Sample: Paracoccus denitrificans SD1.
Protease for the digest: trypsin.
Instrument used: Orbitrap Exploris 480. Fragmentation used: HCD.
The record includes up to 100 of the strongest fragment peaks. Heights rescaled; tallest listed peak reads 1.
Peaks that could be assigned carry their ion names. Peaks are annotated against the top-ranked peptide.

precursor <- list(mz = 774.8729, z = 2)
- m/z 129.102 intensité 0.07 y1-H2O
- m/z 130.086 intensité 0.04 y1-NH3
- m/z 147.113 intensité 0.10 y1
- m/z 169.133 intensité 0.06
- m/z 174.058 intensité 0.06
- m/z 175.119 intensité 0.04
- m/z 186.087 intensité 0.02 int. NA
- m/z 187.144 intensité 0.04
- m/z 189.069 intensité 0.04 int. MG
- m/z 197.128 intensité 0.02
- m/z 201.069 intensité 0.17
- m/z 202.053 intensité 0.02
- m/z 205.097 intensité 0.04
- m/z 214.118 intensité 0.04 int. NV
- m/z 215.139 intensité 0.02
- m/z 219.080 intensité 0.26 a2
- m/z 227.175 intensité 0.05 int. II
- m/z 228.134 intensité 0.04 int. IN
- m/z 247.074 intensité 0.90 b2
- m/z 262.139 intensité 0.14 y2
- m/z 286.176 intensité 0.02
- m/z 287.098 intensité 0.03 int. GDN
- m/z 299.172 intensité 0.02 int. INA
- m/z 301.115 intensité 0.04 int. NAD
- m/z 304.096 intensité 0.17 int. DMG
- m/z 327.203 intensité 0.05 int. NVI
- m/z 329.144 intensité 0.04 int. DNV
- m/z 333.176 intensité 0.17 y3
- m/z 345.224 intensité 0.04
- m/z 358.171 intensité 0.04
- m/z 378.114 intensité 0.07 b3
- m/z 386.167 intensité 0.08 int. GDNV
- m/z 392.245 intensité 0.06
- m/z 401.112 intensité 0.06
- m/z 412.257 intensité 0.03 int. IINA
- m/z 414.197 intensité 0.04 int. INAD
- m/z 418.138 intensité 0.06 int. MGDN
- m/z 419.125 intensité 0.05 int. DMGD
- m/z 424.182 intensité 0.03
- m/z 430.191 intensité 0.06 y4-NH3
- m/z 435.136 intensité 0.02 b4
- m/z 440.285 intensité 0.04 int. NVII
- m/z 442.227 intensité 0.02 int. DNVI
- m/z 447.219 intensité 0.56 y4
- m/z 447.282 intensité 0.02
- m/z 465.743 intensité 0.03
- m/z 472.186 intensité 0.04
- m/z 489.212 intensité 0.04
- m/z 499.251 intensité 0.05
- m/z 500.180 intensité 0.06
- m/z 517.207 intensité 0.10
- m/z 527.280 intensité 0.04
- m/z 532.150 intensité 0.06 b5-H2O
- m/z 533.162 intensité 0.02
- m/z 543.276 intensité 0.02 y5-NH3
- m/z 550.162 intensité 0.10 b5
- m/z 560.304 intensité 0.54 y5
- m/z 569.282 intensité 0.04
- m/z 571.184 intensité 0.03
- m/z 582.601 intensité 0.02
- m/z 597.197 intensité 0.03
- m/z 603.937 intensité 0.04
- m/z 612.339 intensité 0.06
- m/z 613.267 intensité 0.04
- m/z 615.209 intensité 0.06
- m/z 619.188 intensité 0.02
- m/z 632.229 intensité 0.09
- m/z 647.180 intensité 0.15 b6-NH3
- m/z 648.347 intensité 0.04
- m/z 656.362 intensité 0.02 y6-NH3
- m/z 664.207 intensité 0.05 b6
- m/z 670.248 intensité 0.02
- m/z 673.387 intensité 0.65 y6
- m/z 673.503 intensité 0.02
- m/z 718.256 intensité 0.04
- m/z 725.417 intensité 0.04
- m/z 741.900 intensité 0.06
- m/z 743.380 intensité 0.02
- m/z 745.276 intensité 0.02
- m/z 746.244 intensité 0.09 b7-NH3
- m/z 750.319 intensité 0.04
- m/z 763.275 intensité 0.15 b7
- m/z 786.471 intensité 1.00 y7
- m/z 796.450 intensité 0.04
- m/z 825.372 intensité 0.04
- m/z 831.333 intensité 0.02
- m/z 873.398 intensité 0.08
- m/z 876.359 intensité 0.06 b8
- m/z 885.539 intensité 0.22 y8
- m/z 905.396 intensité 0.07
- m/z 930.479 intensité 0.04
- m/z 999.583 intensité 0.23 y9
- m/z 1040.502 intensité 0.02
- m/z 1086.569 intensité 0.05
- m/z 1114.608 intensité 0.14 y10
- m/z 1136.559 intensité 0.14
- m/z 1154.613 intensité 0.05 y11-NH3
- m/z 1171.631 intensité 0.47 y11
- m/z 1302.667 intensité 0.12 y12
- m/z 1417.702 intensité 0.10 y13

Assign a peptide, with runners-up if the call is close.
MDMGDNVIIINADK
How sure: very strong
Other candidates: none in contention

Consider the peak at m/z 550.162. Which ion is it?
Identity of m/z 550.162: b5 - the first 5 residues (MDMGD), charge 1+.

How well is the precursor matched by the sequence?
The calculated value is m/z 774.8735, and the resulting error is -0.7 ppm.

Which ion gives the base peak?
Assignment for m/z 786.471: y7, i.e. the last 7 residues (IIINADK), charge 1+.